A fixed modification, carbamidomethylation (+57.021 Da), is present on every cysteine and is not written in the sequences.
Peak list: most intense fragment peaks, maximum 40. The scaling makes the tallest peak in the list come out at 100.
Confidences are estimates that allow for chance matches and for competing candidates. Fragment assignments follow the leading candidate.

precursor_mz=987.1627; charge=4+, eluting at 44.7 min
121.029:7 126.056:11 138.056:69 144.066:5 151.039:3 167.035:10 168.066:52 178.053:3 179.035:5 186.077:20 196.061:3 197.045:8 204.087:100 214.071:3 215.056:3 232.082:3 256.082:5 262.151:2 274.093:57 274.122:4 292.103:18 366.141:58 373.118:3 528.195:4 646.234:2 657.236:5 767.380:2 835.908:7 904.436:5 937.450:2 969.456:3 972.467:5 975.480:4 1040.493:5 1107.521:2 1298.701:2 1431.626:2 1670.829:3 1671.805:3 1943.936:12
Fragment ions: nothing assigned
Peptide: no peptide assigned

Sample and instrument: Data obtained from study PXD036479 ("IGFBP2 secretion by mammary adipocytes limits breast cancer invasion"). Organism(s): Homo sapiens. Conditions of this sample: material: conditioned medium; extract: GFP-trap immunoprecipitation after DTBP cross-linking. Proteolysis: trypsin. Run on Q Exactive HF, fragmented with HCD.